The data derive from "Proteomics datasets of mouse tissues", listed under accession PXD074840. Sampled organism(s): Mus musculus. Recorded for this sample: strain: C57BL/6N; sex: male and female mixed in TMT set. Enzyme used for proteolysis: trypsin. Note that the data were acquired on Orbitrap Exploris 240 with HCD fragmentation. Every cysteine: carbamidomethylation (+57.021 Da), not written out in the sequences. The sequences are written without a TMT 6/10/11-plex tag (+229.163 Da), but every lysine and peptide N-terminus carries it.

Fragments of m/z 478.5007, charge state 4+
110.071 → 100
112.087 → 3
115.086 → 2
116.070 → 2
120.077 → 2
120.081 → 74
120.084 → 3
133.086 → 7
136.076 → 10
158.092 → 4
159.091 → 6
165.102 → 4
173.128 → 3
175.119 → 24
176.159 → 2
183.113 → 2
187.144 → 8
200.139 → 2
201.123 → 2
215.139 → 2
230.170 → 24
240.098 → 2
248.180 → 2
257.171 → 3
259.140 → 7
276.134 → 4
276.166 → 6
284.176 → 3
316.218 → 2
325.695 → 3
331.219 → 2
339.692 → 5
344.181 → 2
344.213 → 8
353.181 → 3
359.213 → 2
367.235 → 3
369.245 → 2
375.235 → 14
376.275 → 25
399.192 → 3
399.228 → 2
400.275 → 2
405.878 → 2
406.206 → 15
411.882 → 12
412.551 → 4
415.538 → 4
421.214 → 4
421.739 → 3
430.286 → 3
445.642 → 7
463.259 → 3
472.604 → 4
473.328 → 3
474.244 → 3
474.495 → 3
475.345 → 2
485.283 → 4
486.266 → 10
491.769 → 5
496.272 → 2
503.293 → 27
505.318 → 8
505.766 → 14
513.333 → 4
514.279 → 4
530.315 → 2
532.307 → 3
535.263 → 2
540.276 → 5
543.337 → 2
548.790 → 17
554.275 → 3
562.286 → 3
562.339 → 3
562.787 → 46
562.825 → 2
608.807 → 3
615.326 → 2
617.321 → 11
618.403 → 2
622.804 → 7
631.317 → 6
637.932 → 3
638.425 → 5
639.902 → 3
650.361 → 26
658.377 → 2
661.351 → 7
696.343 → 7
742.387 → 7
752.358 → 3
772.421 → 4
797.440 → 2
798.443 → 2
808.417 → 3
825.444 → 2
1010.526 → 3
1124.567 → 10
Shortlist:
1. RYEFQGNHFQVTR, 0.99
Modified residues: only the fixed ones
Chemical formula: C83[13C]4H128N25[15N]O23
Mass error: -0.7 ppm
Matched intensity: 63%
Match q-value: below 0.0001
Precursor neutral mass: 1909.974 Da
Peak identities: y1 at 175.119, y2 at 276.166, y3 at 375.235, y4 at 503.293, y5 at 650.361, b3^2 at 339.692, b4 at 825.444, b6 at 1010.526, b6^2 at 505.766, b7 at 1124.567, b7^2 at 562.787, b8^2 at 631.317, b8^3 at 421.214, y1-NH3 at 158.092, y2-NH3 at 259.140, y4-H2O at 485.283, y4-NH3 at 486.266, y9-NH3^2 at 535.263, b2-NH3 at 532.307, b3-NH3 at 661.351, b4-NH3 at 808.417, b7-NH3^2 at 554.275, b8-NH3^2 at 622.804, b9-NH3^2 at 696.343, parent-NH3^4 at 474.244, internal-VT-CO at 173.128, internal-VT-H2O at 183.113, internal-VT at 201.123, internal-FQ at 276.134, immonium H at 110.071, immonium R-NH3 at 112.087, immonium F at 120.081, immonium Y at 136.076, intact tag at 230.170, parent-NH3^4 13C at 474.495